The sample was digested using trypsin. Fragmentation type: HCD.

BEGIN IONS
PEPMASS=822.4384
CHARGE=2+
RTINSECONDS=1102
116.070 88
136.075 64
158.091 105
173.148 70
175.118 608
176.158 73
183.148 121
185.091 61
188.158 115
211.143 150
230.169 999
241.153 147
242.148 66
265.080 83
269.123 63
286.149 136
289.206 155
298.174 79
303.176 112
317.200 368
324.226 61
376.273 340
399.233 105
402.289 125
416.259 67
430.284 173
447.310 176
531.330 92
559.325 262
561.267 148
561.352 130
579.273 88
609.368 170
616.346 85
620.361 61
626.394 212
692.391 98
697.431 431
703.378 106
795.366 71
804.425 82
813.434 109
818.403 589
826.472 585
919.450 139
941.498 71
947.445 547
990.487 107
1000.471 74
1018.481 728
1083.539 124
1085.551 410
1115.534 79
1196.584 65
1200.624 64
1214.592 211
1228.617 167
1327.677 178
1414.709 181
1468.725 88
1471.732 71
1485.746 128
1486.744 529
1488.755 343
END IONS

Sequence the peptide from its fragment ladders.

With m/z 822.4384 and charge 2+, the precursor has a neutral mass of 1642.862 Da.

From a start of water plus a proton (19.018), the y ions read from the C-terminal end:
y1 175.118: +156.100 = R
y2 303.176: +128.058 = Q
y3 416.259: +113.083 = L/I
y5 626.394: +210.135 = a gap that fits L/I + P (order open)
y6 697.431: +71.037 = A
y7 826.472: +129.041 = E
y8 941.498: +115.026 = D
y10 1085.551: +144.053 = a gap that fits G + S (order open)
y11 1214.592: +129.041 = E
y12 1327.677: +113.085 = L/I
Delta (MH+ - last y): 316.19 = S with the terminal +229.16

The b ions, taken from the N-terminus, build up from a proton (1.007):
b1 317.200: +316.193 = S with the terminal +229.16
b2 430.284: +113.084 = L/I
b3 559.325: +129.041 = E
b4 616.346: +57.021 = G
b5 703.378: +87.032 = S
b6 818.403: +115.025 = D
b7 947.445: +129.042 = E
b8 1018.481: +71.036 = A
b9 1115.534: +97.053 = P
b10 1228.617: +113.083 = L/I
Mass difference, last b ion to MH+ minus H2O: 397.24 = an unassigned stretch

The peptide (+229.16)-SLEGSDEAPLLQR is the match, with a theoretical mass of 1642.873 Da. The steps do not tell L from I, so the letters chosen there are not shown by the ladders.

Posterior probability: 99%
Marked peaks: [(230.169, "cleaved tag"), (1018.481, "b8"), (175.118, "y1"), (818.403, "b6"), (826.472, "y7"), (947.445, "b7"), (697.431, "y6"), (1085.551, "y10"), (317.200, "b1"), (559.325, "b3"), (626.394, "y5"), (1214.592, "y11"), (1327.677, "y12"), (430.284, "b2"), (609.368, "y5-NH3"), (1228.617, "b10"), (289.206, "a1"), (211.143, "int(PL)"), (919.450, "a7"), (286.149, "y2-NH3"), (402.289, "a2"), (183.148, "int(PL-CO)"), (303.176, "y2"), (813.434, "precursor-H2O++"), (990.487, "a8"), (703.378, "b5"), (399.233, "y3-NH3"), (158.091, "y1-NH3"), (531.330, "a3"), (616.346, "b4"), (1115.534, "b9"), (1000.471, "b8-H2O"), (941.498, "y8"), (416.259, "y3"), (242.148, "int(LQ)"), (1196.584, "y11-H2O"), (1200.624, "a10"), (324.226, "int(PLL)")]